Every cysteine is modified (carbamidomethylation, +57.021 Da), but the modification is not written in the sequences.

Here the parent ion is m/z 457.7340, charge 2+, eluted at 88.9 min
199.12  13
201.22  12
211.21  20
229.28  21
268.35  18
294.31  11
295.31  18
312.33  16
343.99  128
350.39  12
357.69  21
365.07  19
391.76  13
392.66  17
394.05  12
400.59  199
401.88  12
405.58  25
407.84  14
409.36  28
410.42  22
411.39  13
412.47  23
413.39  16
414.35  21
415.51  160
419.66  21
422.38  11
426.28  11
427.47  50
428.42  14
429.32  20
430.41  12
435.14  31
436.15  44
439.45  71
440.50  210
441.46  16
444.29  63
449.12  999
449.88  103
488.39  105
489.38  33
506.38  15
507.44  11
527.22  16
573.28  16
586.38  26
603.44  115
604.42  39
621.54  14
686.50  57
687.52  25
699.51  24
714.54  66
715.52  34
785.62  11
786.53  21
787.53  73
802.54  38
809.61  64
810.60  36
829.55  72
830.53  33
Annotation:
444.29 → y4+
449.12 → prec-H2O++
Interpretation: IDNQSQPL
Conf.: 40%
Precursor neutral mass: 913.453 Da

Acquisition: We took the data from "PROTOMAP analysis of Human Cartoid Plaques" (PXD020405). The sample was taken from Homo sapiens. Digest: trypsin. Spectra were acquired by CID fragmentation. Fragment m/z values are accurate only to about 0.5.